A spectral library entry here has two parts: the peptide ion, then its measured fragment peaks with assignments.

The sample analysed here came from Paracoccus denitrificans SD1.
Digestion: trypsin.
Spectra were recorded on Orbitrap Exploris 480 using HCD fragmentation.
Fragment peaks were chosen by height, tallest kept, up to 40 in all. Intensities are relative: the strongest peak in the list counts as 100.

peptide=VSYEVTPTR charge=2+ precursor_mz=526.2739
74.061 4.0 immonium T
84.045 4.2 immonium E-H2O
84.081 4.5
86.097 17.5
101.072 4.6
102.055 4.0 immonium E
110.072 8.0
112.087 4.3 immonium R-NH3
120.081 6.5
129.103 7.6
136.076 100.0 immonium Y
147.113 3.8
159.113 26.2 a2
175.119 19.0 y1
182.129 5.7
183.113 6.9
187.108 25.0 b2
200.139 8.2
223.108 20.9 internal SY-CO
232.140 6.6
251.102 9.8 internal SY
265.118 19.3 internal YE-CO
293.113 23.4 internal YE
332.161 12.5 b3-H2O
356.192 6.1 y3-NH3
373.220 19.6 y3
380.146 10.8 internal SYE
462.198 5.3
474.267 39.6 y4
479.212 5.2 b4
517.740 5.3
573.336 63.3 y5
575.277 5.2
662.311 7.9
684.366 6.6 y6-H2O
702.377 43.5 y6
825.371 12.9
865.441 38.3 y7
934.463 4.1 y8-H2O
952.472 33.7 y8
Conf.: almost certain

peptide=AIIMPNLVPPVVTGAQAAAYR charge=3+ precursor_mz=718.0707
157.134 16.4 a2
175.119 10.7 y1
185.128 31.9 b2
197.128 7.6 internal VP
212.103 16.5 internal PN
294.181 21.4 internal VPP
298.212 43.2 b3
325.187 38.3 internal PNL
338.182 6.5 y2
393.249 21.4 internal VPPV
396.264 7.5
409.218 8.8 y3
424.255 20.8 internal PNLV
429.254 6.2 b4
476.286 7.6
480.256 18.2 y4
494.296 7.7 internal PPVVT
495.295 8.8
551.294 26.9 y5
555.296 7.8
602.325 6.4 y12 2+
608.376 11.3
640.350 6.1 b6
641.850 6.3 y13-H2O 2+
642.346 7.8 y13-NH3 2+
650.854 100.0 y13 2+
668.384 6.8
679.352 22.9 y6
721.460 10.0
739.416 12.8
750.391 22.4 y7
753.431 10.6 b7
807.409 47.9 y8
852.499 25.8 b8
908.458 52.8 y9
1007.526 27.0 y10
1106.595 7.0 y11
1145.681 6.0 b11
1203.652 16.0 y12
1300.701 42.4 y13
Conf.: almost certain

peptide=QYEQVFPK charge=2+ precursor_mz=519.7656
72.081 17.7 immonium V
84.045 14.8 immonium E-H2O
84.081 15.8 immonium K-NH3
86.097 23.5
101.071 21.1 a1
102.055 21.7 immonium E
120.081 23.8 immonium F
129.102 19.6 y1-H2O
136.076 66.4 immonium Y
143.118 21.1
147.113 24.7 y1
167.055 25.8
171.112 7.6
226.155 14.2 y2-H2O
234.123 10.6
240.098 8.4 internal EQ-H2O
244.165 100.0 y2
247.107 48.0
258.108 9.4 internal EQ
264.134 13.3 a2
275.102 11.6 b2-NH3
299.061 59.2
299.137 13.0
344.976 10.0
345.225 7.7
359.028 7.8
391.234 30.4 y3
404.144 9.7 b3-NH3
415.036 11.2
490.301 8.0 y4
510.761 37.8 p-H2O 2+
531.219 12.0 b4-H2O
532.205 9.6 b4-NH3
618.361 9.2 y5
630.287 17.9 b5-H2O
631.280 8.2
712.381 14.0
747.402 14.9 y6
777.357 13.1 b6-H2O
867.432 10.0
Conf.: almost certain

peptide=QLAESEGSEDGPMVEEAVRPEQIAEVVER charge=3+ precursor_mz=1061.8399
242.150 27.2 b2
268.165 10.1
288.119 3.8 internal AES
295.176 7.5 b3-H2O
296.160 19.6 b3-NH3
313.187 22.0 b3
424.219 10.9 b4-H2O
425.202 19.4 b4-NH3
442.231 14.2 b4
512.239 8.1 b5-NH3
663.360 9.2 y11 2+
748.414 11.1 y13 2+
812.939 12.6 y14 2+
877.456 28.2 y15 2+
927.485 11.1
930.482 5.8
992.509 7.0 y17 2+
1041.041 25.1 y18 2+
1049.831 9.2
1055.837 67.6 p-H2O 3+
1069.550 100.0 y19 2+
1127.061 42.6 y20 2+
1169.605 11.1 y10
1191.585 26.9 y21 2+
1235.105 24.8 y22 2+
1236.086 19.2
1243.658 6.7
1254.609 8.6 y23-H2O 2+
1263.619 89.0 y23 2+
1265.082 17.1
1319.123 8.3 y24-H2O 2+
1328.138 33.2 y24 2+
1362.638 6.3 y25-H2O 2+
1371.653 58.6 y25 2+
1427.188 5.9
1427.660 12.7 y26-NH3 2+
1436.172 18.9 y26 2+
1436.674 38.4 y26 2+ M+1
1471.689 34.8 y27 2+
1528.765 4.0
Conf.: almost certain